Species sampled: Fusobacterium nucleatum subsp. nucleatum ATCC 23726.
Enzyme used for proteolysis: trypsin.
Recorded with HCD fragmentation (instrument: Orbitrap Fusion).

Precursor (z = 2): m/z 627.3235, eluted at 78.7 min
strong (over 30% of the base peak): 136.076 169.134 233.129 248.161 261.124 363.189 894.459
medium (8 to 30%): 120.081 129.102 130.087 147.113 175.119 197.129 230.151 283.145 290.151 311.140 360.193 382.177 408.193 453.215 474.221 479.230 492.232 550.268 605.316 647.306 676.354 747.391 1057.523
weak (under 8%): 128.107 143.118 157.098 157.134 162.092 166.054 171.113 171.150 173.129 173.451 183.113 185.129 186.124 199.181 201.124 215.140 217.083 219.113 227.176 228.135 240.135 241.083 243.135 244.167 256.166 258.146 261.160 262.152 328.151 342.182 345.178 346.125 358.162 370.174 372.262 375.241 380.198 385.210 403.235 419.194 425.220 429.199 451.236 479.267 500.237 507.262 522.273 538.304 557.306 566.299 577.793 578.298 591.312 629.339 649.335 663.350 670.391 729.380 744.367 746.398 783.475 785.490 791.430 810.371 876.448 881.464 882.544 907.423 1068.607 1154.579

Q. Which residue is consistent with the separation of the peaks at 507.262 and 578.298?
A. The peaks are 71.036 apart, matching alanine (A) with residue mass 71.037.

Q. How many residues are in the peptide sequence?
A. Number of residues: 11.

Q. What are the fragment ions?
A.
147.11 → y1
248.16 → y2
363.19 → y3
492.23 → y4
605.32 → y5
676.35 → y6
747.39 → y7
894.46 → y8
1057.52 → y9
1154.58 → y10
577.79 → y10^2+
197.13 → b2
360.19 → b3
507.26 → b4
578.30 → b5
649.34 → b6
129.10 → y1-H2O
130.09 → y1-NH3
230.15 → y2-H2O
345.18 → y3-H2O
474.22 → y4-H2O
729.38 → y7-H2O
876.45 → y8-H2O
342.18 → b3-H2O
169.13 → a2
479.27 → a4
157.13 → int(AI-CO)
185.13 → int(AI)
215.14 → int(IE-CO)
217.08 → int(N[Deamidated]T)
219.11 → int(FA)
233.13 → int(PY-CO)
243.14 → int(IE)
256.17 → int(AAI)
261.12 → int(PY)
283.15 → int(YF-CO)
290.15 → int(FAA)
311.14 → int(YF)
346.13 → int(EN[Deamidated]T)
358.16 → int(IEN[Deamidated])
382.18 → int(YFA)
385.21 → int(AAIE)
403.24 → int(FAAI)
408.19 → int(PYF)
429.20 → int(AIEN[Deamidated])
453.22 → int(YFAA)
479.23 → int(PYFA)
550.27 → int(PYFAA)
663.35 → int(PYFAAI)
120.08 → imm. F
136.08 → imm. Y

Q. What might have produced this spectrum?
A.
* VPYFAAIEN[Deamidated]TK - confident, 99%

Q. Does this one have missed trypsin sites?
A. None present.

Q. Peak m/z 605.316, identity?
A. The ion y5 accounts for m/z 605.316: the last 5 residues (IENTK), charge 1+.

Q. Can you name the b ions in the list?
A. b2, b3, b4, b5 and b6.